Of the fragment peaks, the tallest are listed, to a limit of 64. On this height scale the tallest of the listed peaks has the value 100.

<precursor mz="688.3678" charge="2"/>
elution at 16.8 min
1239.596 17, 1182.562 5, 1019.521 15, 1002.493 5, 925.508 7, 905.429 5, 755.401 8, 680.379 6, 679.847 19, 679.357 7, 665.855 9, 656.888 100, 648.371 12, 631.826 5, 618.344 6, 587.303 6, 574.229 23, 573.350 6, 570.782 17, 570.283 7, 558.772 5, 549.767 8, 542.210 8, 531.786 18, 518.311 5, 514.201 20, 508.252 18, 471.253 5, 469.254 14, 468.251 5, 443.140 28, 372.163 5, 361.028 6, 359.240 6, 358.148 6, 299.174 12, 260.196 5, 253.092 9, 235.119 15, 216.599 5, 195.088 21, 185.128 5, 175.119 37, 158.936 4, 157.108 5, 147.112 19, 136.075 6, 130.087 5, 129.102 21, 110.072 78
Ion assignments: 147.112 y1; 260.196 y2; 618.344 y6; 755.401 y7; 925.508 y9; 531.786 y10++; 631.826 y12++; 185.128 b2; 508.252 b5; 558.772 b11++; 129.102 y1-H2O; 130.087 y1-NH3; 587.303 y11-H2O++; 549.767 b11-H2O++; 679.357 precursor-H2O++; 110.072 immonium H
Suggested sequence: LAEHGLHGEATIK
Match probability: 99%
Modified residues: none | Formula: C60H98N18O19 | Monoisotopic mass: 1374.7256 Da | Precursor error: -3.3 ppm | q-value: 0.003 | Protein match: Uncharacterized protein (FRAAL1618, Q0RQA3) | Position in protein: 66-78 | Organism: Frankia alni | Observed mass: 1374.721 Da | Order not shown by the fragments: G8-T11

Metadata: Sample organism: Frankia alni ACN14a. Proteomic profiling of the nitrogen-fixing actinobacterium Frankia alni ACN14a to define proteins involved in its molecular dialogue with its actinorhizal plant host. Sample conditions: strain: ACN14a. Digestion enzyme: trypsin. Mass spectrometer: Q Exactive.